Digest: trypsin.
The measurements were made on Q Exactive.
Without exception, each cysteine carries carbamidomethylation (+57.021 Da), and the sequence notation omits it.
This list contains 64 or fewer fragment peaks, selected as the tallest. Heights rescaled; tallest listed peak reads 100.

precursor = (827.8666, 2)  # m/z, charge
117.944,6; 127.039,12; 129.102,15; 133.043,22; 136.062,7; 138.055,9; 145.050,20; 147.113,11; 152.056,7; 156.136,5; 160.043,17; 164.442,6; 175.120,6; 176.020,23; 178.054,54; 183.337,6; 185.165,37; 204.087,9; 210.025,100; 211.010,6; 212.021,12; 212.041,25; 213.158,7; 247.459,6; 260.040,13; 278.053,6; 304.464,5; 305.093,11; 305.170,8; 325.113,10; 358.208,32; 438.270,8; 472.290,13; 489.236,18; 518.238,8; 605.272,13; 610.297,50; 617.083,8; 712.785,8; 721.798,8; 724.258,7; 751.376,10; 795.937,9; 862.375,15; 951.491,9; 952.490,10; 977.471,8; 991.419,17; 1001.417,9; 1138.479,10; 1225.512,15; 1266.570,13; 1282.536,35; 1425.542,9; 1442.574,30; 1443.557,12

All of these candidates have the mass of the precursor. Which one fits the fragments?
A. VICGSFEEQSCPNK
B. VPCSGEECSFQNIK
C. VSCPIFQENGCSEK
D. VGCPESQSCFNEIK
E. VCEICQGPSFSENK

VICGSFEEQSCPNK, listed as A.

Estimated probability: 0.99
Interpreted peaks: y1 +K at 147.113 | y3 +PN at 358.208 | y4 +C at 518.238 | y5 +S at 605.272 | y7 +EQ at 862.375 | y8 +E at 991.419 | y9 +F at 1138.479 | y10 +S at 1225.512 | y11 +G at 1282.536 | y12 +C at 1442.574 | y12++ at 721.798 | b2 +VI at 213.158 | y1-H2O at 129.102 | y12-NH3 at 1425.542 | y12-H2O++ at 712.785 | a2 at 185.165 | int. CGS at 305.093 | C(cam) immonium at 133.043